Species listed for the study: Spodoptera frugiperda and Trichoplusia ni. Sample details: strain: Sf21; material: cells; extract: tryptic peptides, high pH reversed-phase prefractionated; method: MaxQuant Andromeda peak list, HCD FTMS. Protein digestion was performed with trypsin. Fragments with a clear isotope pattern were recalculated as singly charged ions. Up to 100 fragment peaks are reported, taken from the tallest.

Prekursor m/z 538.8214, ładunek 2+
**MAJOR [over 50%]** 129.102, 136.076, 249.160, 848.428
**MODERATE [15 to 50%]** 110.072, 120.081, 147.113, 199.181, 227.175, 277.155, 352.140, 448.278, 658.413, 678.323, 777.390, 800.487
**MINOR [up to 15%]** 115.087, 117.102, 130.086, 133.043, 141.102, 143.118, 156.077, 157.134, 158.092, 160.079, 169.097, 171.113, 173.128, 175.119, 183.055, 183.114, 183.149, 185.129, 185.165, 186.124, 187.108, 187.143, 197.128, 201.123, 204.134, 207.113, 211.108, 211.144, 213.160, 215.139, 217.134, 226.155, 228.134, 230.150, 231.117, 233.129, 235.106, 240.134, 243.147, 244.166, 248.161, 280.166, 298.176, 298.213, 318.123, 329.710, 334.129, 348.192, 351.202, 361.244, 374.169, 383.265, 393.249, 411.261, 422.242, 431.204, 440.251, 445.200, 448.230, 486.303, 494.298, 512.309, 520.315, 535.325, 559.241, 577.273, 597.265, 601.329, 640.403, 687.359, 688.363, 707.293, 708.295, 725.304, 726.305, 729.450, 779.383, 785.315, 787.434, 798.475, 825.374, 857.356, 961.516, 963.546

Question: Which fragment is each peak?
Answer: y1 +K 147.113, y2 +T 248.161, y3 +L 361.244, y4 +S 448.278, y6 +PI 658.413, y6^2+ 329.710, y7 +A 729.450, y8 +A 800.487, y9 +Y 963.546, b2 +IY 277.155, b3 +A 348.192, y1-H2O 129.102, y1-NH3 130.086, y2-H2O 230.150, y6-H2O 640.403, a2 249.160, internal-AAP 240.134, internal-PIS-H2O 280.166, internal-PIS 298.176, internal-PISL 411.261, internal-PISLT 512.309, Imm-Y 136.076

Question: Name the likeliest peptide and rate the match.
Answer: IYAAPISLTK
Reliability: 0.99

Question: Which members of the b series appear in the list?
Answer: b2 and b3.

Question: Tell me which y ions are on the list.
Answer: y1, y2, y3, y4, y6, y7, y8 and y9.

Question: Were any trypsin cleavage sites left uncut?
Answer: It has none.